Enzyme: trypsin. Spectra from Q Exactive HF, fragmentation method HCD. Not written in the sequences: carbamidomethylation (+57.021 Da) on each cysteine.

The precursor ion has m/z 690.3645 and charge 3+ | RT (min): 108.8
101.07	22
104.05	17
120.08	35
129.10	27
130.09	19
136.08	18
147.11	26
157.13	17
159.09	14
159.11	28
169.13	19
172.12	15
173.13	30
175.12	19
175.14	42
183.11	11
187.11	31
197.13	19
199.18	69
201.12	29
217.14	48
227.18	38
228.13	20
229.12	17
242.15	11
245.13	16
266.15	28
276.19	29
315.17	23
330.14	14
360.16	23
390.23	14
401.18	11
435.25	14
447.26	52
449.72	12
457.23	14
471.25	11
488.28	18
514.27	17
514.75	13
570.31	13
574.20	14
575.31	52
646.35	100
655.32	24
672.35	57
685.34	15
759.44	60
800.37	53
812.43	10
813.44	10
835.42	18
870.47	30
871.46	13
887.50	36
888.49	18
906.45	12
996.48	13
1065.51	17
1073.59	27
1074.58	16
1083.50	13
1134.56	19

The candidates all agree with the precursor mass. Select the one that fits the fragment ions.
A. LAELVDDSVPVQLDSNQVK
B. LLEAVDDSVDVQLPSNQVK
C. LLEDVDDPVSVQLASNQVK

C - LLEDVDDPVSVQLASNQVK. Matched b and y fragment ions: 3 for A, 4 for B and 13 for C.

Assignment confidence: very strong
Matched peaks:
147.11  y1
488.28  y4
575.31  y5
646.35  y6
759.44  y7
887.50  y8
1073.59  y10
227.18  b2
471.25  b4
570.31  b5
685.34  b6
800.37  b7
996.48  b9
129.10  y1-H2O
130.09  y1-NH3
315.17  y6-NH3++
870.47  y8-NH3
435.25  y8-H2O++
1065.51  b10-H2O
199.18  a2
159.11  internal-VS-CO
169.13  internal-PV-CO
187.11  internal-VS
197.13  internal-PV
228.13  internal-VQ
242.15  internal-QL
330.14  internal-SNQ
401.18  internal-ASNQ
101.07  Q immonium
Likely also present: MLDLAYPEDIAK, charge 2, m/z 689.85; its peaks: b2 245.13, b3 360.16, y7 835.42, y8 906.45, y10 1134.56